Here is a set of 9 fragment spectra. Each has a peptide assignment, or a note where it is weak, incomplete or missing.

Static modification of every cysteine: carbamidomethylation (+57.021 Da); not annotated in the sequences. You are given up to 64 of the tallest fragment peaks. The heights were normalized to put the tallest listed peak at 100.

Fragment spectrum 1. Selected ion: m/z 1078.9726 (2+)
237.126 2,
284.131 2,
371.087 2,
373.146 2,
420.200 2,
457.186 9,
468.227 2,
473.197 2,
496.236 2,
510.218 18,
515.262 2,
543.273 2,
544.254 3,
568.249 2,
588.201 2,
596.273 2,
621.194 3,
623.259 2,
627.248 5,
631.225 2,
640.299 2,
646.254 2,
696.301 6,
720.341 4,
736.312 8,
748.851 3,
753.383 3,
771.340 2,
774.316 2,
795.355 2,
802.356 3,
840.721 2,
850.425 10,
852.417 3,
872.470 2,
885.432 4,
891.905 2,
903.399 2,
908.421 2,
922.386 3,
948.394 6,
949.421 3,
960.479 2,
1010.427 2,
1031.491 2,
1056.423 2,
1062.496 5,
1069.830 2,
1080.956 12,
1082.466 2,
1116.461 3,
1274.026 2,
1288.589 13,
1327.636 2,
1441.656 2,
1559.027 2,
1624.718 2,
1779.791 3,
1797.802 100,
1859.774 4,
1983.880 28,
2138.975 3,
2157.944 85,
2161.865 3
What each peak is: 1062.496 [y10+], 596.273 [y11++ +E], 1288.589 [y12+ +P], 802.356 [y15++ +DAE], 1797.802 [y17+ +PP], 1983.880 [y18+ +W], 457.186 [b3+ +[Acetyl]-MWP], 1779.791 [y17-H2O+], 948.394 [b8-H2O+], 510.218 [int PPDAE]
Suggested sequence: [Acetyl]-MWPPDAEPEPDPESAHGPR (0.90)
Formula: C94H133N25O32S; Monoisotopic mass: 2155.9269 Da

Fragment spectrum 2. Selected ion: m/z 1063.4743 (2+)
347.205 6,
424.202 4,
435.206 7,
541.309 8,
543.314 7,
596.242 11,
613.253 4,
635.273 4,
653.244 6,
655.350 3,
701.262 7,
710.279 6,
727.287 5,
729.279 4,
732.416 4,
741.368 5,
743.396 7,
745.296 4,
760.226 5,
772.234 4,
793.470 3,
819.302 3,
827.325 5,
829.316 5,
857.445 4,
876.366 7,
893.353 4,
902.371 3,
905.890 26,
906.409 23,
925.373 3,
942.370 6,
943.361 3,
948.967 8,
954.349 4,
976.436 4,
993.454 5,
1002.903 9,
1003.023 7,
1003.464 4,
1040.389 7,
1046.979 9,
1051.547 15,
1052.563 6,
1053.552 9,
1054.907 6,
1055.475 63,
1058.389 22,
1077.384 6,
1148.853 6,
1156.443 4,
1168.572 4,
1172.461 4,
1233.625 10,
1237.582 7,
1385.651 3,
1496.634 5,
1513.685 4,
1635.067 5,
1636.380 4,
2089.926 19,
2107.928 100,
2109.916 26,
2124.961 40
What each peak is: 347.205 [y3+ +TAR], 541.309 [y5+ +PP], 655.350 [y6+ +N], 857.445 [y8+ +TT], 1051.547 [y10+ +PP], 1513.685 [y14+], 905.890 [y16++ +HC], 613.253 [b4+], 1172.461 [b9+], 435.206 [b3-H2O+], 827.325 [b6-H2O+], 942.370 [b7-H2O+], 727.287 [b12-H2O++]
Suggested sequence: W[Oxidation]LHCMTDDPPTTNPPTAR (0.90); WLHCM[Oxidation]TDDPPTTNPPTAR (0.10)
The doubt is over which residue is modified.
Formula: C90H136N26O30S2; Monoisotopic mass: 2124.9357 Da

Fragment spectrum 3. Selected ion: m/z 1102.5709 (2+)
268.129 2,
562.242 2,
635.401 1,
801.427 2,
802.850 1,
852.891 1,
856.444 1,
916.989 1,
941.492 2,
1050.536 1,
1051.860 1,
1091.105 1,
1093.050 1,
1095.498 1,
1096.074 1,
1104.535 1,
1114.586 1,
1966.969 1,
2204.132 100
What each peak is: 801.427 [y7+], 1114.586 [y10+ +AEI], 2204.132 [p+]
Suggested sequence: DSGLLPQIHEAEISNQPLSR (0.60)

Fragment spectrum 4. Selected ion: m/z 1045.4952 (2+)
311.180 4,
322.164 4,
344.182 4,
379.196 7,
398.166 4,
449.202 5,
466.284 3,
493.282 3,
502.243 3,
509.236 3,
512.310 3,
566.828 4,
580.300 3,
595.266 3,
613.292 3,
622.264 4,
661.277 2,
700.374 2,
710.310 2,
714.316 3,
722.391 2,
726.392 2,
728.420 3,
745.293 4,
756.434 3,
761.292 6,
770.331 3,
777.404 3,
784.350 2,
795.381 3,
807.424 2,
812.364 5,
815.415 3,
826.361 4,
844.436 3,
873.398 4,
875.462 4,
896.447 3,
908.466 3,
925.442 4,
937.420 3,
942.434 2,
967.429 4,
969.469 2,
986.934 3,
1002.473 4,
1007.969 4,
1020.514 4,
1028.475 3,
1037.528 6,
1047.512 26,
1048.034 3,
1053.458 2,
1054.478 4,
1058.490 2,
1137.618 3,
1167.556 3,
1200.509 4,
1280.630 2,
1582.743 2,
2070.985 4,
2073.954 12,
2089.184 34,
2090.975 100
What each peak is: 908.466 [y7+], 1037.528 [y8+ +E], 1582.743 [y13+], 379.196 [b3+ +SKY], 595.266 [b5+ +ES], 710.310 [b6+ +D], 1053.458 [b9+ +TLE], 770.331 [b13++]
Suggested sequence: SKYESDTLEEDLEQLYK (0.90)
Formula: C91H140N20O36; Monoisotopic mass: 2088.9739 Da

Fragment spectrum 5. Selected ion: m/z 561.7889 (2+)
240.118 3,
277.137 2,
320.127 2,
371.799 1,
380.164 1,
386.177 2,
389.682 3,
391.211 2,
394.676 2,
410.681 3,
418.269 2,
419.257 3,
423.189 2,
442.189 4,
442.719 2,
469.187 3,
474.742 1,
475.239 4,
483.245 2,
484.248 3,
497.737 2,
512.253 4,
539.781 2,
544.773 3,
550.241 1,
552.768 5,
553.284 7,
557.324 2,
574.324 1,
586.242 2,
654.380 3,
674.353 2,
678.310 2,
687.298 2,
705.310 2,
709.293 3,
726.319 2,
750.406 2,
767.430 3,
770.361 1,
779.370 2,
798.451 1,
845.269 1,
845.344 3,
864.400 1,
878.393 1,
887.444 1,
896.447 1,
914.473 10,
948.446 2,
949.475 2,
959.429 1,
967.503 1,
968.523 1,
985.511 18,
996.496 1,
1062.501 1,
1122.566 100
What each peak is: 418.269 [y4+], 654.380 [y6+ +VH], 914.473 [y8+ +EM], 985.511 [y9+ +A], 469.187 [b4+], 705.310 [b6+ +VH], 767.430 [y7-H2O+], 967.503 [y9-H2O+], 484.248 [y9-H2O++], 550.241 [b5-H2O+], 687.298 [b6-H2O+], 394.676 [b7-H2O++], 423.189 [b8-H2O++], 553.284 [p-NH3++], 1122.566 [p+]
Suggested sequence: HAEMVHTGLK (0.90)
Formula: C48H79N15O14S; Monoisotopic mass: 1121.5652 Da

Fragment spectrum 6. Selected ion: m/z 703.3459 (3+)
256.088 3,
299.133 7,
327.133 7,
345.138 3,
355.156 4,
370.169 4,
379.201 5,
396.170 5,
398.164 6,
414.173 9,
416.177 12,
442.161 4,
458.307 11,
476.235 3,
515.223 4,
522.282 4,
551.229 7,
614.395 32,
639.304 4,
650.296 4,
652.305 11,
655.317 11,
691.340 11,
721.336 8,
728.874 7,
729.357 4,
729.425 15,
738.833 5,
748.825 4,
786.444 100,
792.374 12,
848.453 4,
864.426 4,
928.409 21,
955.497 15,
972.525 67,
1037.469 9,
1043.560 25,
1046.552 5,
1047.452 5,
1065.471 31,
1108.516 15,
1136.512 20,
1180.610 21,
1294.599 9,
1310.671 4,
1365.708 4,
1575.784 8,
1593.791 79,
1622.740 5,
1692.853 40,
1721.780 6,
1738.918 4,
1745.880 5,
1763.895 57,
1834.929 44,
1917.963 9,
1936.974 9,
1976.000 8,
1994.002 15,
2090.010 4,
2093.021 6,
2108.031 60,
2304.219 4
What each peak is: 458.307 [y4+], 614.395 [y6+ +GV], 729.425 [y7+ +D], 786.444 [y8+ +G], 972.525 [y9+ +W], 1043.560 [y10+ +A], 522.282 [y10++], 1180.610 [y11+ +H], 728.874 [y13++ +FE], 1593.791 [y14+ +H], 1692.853 [y15+ +V], 1763.895 [y16+ +A], 1834.929 [y17+ +A], 345.138 [b4+], 416.177 [b5+ +A], 652.305 [b7+ +VH], 928.409 [b9+ +FE], 1065.471 [b10+ +H], 1136.512 [b11+ +A], 1721.780 [b17+], 955.497 [y9-NH3+], 1575.784 [y14-H2O+], 1745.880 [y16-H2O+], 1917.963 [y18-H2O+], 1976.000 [y19-NH3+], 256.088 [b3-H2O+], 327.133 [b4-H2O+], 398.164 [b5-H2O+], 1047.452 [b10-H2O+], 1108.516 [a11+], 2108.031 [p+], 414.173 [int HFE]
Suggested sequence: DGTAAVHFEHAWGDGVAVLR (0.99)
Formula: C94H138N28O28; Monoisotopic mass: 2107.0235 Da

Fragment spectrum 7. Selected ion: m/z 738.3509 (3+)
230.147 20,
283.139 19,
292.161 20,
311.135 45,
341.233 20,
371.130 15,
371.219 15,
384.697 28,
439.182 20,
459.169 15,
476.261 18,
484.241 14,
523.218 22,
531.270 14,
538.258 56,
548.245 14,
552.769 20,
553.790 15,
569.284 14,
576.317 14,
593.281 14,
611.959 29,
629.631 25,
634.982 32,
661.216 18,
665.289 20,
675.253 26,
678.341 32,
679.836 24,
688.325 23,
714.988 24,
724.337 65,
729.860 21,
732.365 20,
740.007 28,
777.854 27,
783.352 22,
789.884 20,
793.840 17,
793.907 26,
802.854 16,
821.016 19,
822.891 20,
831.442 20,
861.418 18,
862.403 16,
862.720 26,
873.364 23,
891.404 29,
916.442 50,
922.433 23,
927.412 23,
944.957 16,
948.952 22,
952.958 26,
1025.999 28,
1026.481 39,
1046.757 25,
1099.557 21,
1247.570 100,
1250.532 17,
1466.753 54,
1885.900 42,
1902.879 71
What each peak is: 538.258 [y4+], 724.337 [y5+ +W], 802.854 [y14++], 916.442 [y16++ +NL], 1902.879 [y17+ +A], 311.135 [b2+ +YF], 484.241 [b8++], 1885.900 [y17-NH3+], 552.769 [b10-NH3++], 283.139 [a2+], 523.218 [int PGSSGH]
Suggested sequence: YFANLETKPGSSGHWSFER (0.90)
Formula: C101H141N27O30; Monoisotopic mass: 2212.0338 Da

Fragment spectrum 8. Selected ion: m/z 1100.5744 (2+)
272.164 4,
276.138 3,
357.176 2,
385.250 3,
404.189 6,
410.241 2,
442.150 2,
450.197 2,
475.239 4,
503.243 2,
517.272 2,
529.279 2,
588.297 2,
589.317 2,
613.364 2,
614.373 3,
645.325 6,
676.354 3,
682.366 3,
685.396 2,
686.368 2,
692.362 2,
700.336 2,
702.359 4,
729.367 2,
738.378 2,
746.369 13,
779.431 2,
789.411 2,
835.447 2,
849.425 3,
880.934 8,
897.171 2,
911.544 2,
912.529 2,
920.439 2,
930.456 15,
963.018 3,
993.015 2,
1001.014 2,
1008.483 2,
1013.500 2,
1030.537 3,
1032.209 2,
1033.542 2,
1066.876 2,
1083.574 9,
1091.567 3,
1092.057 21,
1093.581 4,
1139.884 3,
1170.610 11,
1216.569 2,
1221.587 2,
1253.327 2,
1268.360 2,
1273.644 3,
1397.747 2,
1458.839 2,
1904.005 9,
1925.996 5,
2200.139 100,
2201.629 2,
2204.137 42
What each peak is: 385.250 [y3+ +LPR], 613.364 [y5+ +DI], 911.544 [y8+ +NLA], 1083.574 [y10+ +GD], 1170.610 [y11+ +S], 1397.747 [y13+ +NL], 963.018 [y18++], 276.138 [b2+ +FQ], 404.189 [b3+ +Q], 517.272 [b4+ +L], 702.359 [b6+ +AN], 1030.537 [b9+ +TNL], 1013.500 [b9-NH3+], 1091.567 [p-H2O++], 1092.057 [p-NH3++], 2200.139 [p+]
Suggested sequence: FQQLANTNLSGDNLADILPR (0.99)
Formula: C95H154N28O32; Monoisotopic mass: 2199.1284 Da

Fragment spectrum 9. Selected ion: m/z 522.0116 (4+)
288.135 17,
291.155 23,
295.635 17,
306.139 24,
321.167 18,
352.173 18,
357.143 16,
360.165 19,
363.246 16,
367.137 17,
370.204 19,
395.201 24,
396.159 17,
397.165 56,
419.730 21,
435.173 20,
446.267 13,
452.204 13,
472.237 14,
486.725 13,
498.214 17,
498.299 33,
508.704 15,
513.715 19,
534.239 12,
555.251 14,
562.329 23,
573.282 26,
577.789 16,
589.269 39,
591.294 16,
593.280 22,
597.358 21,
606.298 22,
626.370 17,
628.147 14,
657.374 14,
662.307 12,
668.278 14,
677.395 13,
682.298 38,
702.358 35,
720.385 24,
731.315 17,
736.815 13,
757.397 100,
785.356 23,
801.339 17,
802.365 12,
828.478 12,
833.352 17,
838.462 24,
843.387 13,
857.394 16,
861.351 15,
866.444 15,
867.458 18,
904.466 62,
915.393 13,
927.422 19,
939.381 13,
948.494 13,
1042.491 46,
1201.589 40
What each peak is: 498.299 [y4+], 757.397 [y6+ +CV], 904.466 [y7+ +F], 395.201 [b3+ +KEH], 606.298 [b5+ +PN], 866.444 [b7+ +LF], 591.294 [b9++ +EW], 370.204 [y6-H2O++], 1201.589 [y9-H2O+], 589.269 [b5-NH3+], 702.358 [b6-NH3+], 785.356 [b12-H2O++], 397.165 [int CVH], 498.214 [int CVHT]
Suggested sequence: KEHPNLFEWFCVHTLK (0.90)
Formula: C98H141N25O24S; Monoisotopic mass: 2084.0302 Da

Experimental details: Species: Mus musculus. Proteolytic enzyme: trypsin. Data acquired on timsTOF Pro. Multiply charged fragments may be listed at their singly charged m/z, since the data were charge-deconvoluted.